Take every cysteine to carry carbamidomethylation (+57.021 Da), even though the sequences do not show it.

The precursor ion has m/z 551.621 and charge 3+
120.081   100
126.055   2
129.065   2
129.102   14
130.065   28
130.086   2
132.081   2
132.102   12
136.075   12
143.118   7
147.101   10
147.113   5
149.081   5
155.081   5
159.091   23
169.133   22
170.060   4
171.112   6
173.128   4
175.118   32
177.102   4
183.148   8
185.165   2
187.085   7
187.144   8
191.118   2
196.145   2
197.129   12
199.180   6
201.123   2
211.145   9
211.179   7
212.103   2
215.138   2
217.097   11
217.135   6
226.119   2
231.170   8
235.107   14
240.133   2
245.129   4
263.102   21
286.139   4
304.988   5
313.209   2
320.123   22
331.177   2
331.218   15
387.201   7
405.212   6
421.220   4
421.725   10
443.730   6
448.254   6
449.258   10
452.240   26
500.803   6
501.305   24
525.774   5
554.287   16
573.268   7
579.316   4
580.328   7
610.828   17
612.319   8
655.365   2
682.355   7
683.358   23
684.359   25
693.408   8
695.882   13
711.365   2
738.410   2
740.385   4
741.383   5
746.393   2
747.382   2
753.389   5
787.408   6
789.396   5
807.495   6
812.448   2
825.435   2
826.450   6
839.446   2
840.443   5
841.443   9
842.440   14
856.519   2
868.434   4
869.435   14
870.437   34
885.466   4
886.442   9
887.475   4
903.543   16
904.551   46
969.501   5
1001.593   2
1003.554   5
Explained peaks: imm. F (120.081), y1 (175.118), int PGG (212.103), a2 (235.107), b2 (263.102), int DGL (286.139), y2-H2O (313.209), b3 (320.123), y2 (331.218), y8-NH3++ (443.730), y8++ (452.240), y9++ (525.774), y10++ (554.287), int PGGFVD (573.268), y11++ (610.828), y13++ (695.882), y14++ (753.389), y7-NH3 (789.396), y8-H2O (885.466), b9-H2O (886.442)
Putative IDs:
#1 FDGLLGFPGGFVDRR (confident, 99%)
Formula: C77H113N21O20; Intensity explained: 34%; Backbone bonds with an ion: 9 of 14; From protein: Tudor-interacting repair regulator protein (Nudt16l1, Q8VHN8); Protein positions: 56-70; Species: Mus musculus

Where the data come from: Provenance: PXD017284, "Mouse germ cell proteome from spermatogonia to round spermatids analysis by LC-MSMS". The sample originates from Mus musculus. Conditions of this sample: material: male germ cells; fraction: fraction 5. Protein digestion was performed with trypsin. The fragmentation method was HCD, and the measurements were made on Q Exactive HF.